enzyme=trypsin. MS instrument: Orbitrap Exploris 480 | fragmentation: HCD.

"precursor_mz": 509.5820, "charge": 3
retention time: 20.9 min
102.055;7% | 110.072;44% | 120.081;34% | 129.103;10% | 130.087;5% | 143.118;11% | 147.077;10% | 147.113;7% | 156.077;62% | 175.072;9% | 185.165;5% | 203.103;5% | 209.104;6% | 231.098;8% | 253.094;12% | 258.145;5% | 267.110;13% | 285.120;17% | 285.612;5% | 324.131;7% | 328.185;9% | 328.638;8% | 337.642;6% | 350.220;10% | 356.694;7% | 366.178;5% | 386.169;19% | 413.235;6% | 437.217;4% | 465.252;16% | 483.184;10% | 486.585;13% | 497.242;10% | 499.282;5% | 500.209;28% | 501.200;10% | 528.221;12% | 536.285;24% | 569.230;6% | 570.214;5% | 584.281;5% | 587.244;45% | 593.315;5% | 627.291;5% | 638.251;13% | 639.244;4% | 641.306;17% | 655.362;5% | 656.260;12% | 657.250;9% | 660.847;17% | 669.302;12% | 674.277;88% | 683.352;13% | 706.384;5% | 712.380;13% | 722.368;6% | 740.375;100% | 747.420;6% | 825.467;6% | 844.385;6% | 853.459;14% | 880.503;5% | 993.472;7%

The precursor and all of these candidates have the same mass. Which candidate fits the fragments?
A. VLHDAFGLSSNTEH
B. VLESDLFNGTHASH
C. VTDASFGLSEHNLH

Which one? A, VLHDAFGLSSNTEH. The counts of b and y ions that match are 14 for A, 1 for B and 1 for C.

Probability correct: 99%
Annotated peaks:
| m/z | ion |
|---|---|
| 102.06 | immonium E |
| 110.07 | immonium H |
| 120.08 | immonium F |
| 147.08 | SS-CO internal |
| 156.08 | y1 |
| 175.07 | SS internal |
| 185.17 | a2 |
| 203.10 | TE-CO internal |
| 231.10 | TE internal |
| 253.09 | HD internal |
| 258.15 | GLS internal |
| 267.11 | y2-H2O |
| 285.12 | y2 |
| 285.61 | y5-NH3²⁺ |
| 324.13 | HDA internal |
| 328.64 | y6-H2O²⁺ |
| 337.64 | y6²⁺ |
| 350.22 | b3 |
| 366.18 | LHD internal |
| 386.17 | y3 |
| 437.22 | LHDA internal |
| 465.25 | b4 |
| 483.18 | y4-NH3 |
| 500.21 | y4 |
| 536.29 | b5 |
| 569.23 | y5-H2O |
| 570.21 | y5-NH3 |
| 587.24 | y5 |
| 655.36 | a6 |
| 656.26 | y6-H2O |
| 657.25 | y6-NH3 |
| 674.28 | y6 |
| 683.35 | b6 |
| 712.38 | a7 |
| 722.37 | b7-H2O |
| 740.38 | b7 |
| 825.47 | a8 |
| 844.39 | y8 |
| 853.46 | b8 |